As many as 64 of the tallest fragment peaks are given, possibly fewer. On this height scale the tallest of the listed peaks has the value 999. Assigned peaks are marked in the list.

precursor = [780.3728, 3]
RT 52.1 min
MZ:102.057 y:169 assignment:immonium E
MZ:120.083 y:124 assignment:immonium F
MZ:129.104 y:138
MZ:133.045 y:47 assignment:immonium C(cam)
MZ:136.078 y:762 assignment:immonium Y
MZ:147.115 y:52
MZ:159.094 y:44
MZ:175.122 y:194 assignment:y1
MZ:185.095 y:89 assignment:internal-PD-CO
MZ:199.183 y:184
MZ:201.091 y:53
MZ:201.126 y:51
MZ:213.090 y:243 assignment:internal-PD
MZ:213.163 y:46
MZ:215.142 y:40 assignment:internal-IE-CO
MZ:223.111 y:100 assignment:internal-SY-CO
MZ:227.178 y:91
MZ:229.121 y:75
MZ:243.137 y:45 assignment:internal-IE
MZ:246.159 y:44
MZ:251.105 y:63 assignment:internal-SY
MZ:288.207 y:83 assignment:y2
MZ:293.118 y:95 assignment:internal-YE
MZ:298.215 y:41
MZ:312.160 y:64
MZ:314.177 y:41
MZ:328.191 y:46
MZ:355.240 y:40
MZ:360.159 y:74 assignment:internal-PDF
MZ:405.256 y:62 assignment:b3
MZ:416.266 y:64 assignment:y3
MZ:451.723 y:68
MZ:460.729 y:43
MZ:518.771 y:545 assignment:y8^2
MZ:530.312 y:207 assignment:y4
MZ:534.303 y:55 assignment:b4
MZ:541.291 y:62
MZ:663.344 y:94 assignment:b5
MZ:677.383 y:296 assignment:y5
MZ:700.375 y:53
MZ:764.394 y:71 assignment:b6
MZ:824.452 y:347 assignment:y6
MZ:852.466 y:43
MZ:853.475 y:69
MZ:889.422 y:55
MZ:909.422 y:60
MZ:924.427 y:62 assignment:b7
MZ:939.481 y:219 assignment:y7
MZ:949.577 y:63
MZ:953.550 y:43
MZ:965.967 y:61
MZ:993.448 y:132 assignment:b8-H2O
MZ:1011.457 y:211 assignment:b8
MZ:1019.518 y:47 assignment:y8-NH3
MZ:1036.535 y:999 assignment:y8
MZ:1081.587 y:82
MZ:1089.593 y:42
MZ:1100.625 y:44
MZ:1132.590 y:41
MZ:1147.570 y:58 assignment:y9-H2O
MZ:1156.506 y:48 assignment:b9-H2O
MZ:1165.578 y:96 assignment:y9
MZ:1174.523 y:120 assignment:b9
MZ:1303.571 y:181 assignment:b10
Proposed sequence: KYIEETC[+57.0215]SYEPDFFNQIR
Probability: 99%
Intensity explained: 77%
Backbone bonds with an ion: 15 of 17
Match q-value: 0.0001
Order taken from the database: K1-I3

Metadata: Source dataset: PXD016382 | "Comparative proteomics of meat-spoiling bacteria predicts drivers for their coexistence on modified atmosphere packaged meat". The protease used was trypsin. MS2 spectra: HCD, acquired on Q Exactive HF-X.